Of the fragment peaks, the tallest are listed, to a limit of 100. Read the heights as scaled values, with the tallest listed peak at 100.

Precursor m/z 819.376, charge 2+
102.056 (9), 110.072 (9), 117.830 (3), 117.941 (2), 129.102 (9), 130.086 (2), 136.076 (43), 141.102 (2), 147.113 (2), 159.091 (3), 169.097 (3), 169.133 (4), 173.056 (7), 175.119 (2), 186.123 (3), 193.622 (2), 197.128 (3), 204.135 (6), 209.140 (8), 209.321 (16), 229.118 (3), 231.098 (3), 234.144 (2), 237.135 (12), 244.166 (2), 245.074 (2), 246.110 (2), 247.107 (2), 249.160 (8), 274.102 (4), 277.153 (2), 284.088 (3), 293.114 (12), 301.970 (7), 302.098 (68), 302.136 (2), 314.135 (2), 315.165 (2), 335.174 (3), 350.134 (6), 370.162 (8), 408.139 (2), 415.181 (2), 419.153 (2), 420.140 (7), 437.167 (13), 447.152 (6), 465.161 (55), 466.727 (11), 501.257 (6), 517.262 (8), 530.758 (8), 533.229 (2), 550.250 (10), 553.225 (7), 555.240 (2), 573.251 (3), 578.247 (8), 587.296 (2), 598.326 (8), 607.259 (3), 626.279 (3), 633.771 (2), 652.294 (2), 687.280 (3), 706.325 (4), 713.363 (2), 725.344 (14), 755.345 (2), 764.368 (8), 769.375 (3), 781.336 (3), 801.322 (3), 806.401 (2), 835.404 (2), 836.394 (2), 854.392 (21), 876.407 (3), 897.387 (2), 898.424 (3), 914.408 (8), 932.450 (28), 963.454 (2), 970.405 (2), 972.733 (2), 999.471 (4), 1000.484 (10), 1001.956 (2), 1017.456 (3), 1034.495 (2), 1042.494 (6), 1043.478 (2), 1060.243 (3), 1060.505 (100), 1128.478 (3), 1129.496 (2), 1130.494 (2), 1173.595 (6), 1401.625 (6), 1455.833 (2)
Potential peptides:
- DGEYIPSYDSHNIK [near certain, 99%]
PTMs: none
Molecular formula: C72H104N18O26
Monoisotopic mass: 1636.7369 Da
Intensity explained: 56%
Precursor neutral mass: 1636.737 Da
Order not shown by the fragments: D1-G2, S7-Y8, S10-I13
Assigned peaks: immonium E 102.056, immonium H 110.072, y1-H2O 129.102, y1-NH3 130.086, immonium Y 136.076, y1 147.113, b2 173.056, int YI-CO 249.160, a3 274.102, int YI 277.153, b3-H2O 284.088, int EY 293.114, b3 302.098, int GEY 350.134, a4 437.167, b4-H2O 447.152, b4 465.161, y9^2 530.758, a5 550.250, b5 578.247, y10^2 587.296, y5 598.326, y6 713.363, y8 963.454, y9-H2O 1042.494, y9-NH3 1043.478, y9 1060.505, y10 1173.595

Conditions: Taxon: Arabidopsis thaliana. Sample details: strain: Columbia-0; genotype: wild type. Digestion enzyme: trypsin. The instrument in this experiment was Q Exactive HF; ions were fragmented by HCD.